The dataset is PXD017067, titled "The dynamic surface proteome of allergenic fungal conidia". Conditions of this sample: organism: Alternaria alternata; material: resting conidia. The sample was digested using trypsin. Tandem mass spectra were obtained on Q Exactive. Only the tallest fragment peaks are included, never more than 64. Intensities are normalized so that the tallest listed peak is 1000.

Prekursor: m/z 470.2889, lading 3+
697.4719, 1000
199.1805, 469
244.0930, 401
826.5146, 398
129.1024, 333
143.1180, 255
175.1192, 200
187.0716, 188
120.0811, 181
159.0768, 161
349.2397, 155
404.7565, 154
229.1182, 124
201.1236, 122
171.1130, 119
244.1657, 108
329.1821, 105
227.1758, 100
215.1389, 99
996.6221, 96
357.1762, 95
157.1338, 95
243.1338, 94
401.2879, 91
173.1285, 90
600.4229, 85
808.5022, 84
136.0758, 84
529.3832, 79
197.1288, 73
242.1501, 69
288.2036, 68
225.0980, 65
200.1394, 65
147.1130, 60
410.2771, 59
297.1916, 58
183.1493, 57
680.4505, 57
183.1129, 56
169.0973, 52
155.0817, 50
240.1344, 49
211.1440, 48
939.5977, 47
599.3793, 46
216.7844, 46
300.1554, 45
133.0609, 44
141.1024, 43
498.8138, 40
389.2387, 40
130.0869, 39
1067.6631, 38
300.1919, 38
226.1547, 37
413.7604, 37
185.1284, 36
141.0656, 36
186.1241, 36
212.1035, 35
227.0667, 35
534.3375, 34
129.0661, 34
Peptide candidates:
#1 ILDAGIEPAKLIR, 0.99
Calculated mass: 1407.8449 Da
Precursor mass error: -0.1 ppm
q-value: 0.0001
Protein match: Catalase-peroxidase (katG, A0A177E2R1)
Location: 474-486
Observed mass: 1407.845 Da
Peptide ends: one end was not made by the enzyme
Ion assignments:
m/z 697.4719: y6
m/z 199.1805: a2
m/z 244.0930: internal DAG
m/z 826.5146: y7
m/z 143.1180: internal GI-28
m/z 175.1192: y1
m/z 187.0716: internal DA
m/z 159.0768: internal DA-28
m/z 349.2397: y6^2+
m/z 404.7565: y7-18^2+
m/z 229.1182: internal LD
m/z 201.1236: internal LD-28
m/z 171.1130: internal GI
m/z 227.1758: b2
m/z 215.1389: internal IE-28
m/z 996.6221: y9
m/z 357.1762: internal LDAG
m/z 243.1338: internal IE
m/z 401.2879: y3
m/z 600.4229: y5
m/z 808.5022: y7-18
m/z 529.3832: y4
m/z 242.1501: internal AGI
m/z 288.2036: y2
m/z 200.1394: internal AK
m/z 410.2771: internal PAKL
m/z 297.1916: internal PAK
m/z 680.4505: y6-17
m/z 169.0973: internal PA
m/z 939.5977: y8
m/z 300.1554: internal LDA
m/z 141.1024: internal PA-28
m/z 498.8138: y9^2+
m/z 1067.6631: y10
m/z 413.7604: y7^2+
m/z 534.3375: y10^2+
m/z 129.0661: internal AG